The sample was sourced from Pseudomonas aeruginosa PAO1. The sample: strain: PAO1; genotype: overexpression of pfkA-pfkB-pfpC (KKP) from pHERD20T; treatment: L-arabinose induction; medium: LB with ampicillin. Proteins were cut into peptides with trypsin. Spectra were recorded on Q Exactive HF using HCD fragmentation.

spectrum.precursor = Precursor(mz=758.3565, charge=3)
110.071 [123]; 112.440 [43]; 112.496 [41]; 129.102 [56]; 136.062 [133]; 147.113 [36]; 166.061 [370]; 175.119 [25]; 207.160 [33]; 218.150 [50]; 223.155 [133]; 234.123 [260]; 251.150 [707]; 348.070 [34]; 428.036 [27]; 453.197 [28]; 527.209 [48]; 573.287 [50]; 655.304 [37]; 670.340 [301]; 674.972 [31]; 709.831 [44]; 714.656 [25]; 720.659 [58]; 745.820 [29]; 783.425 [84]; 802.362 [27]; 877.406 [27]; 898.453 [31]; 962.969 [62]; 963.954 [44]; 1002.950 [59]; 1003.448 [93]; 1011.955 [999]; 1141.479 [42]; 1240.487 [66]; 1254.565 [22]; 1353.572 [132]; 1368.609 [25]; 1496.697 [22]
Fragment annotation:
147.113: y1 +K
218.150: y2 +A
573.287: y5 +PEE
670.340: y6 +P
783.425: y7 +L
898.453: y8 +D
1141.479: y9 +Y[Phospho]
1254.565: y10 +L
1368.609: y11 +N
1496.697: y12 +K
877.406: y15^2 +AAD
1011.955: y18^2 +PGD
674.972: y18^3
720.659: y19^3 +H
251.150: b2 +IH
745.820: b13^2
802.362: b14^2 +L
129.102: y1-H2O
1002.950: y18-H2O^2
1003.448: y18-NH3^2
223.155: a2
453.197: internal-PPEE
527.209: internal-PGDAAD
110.071: H immonium
Proposed peptides:
- IHPGDAADKNLY[Phospho]DLPPEEAK | 99%
Modified residues: phosphorylation on Y12; Chemical formula: C97H150N25O36P; Explained intensity: 69%; Cleavages seen: 13 of 19; From protein: Glutamine synthetase (glnA, Q9HU65); Position in protein: 387-406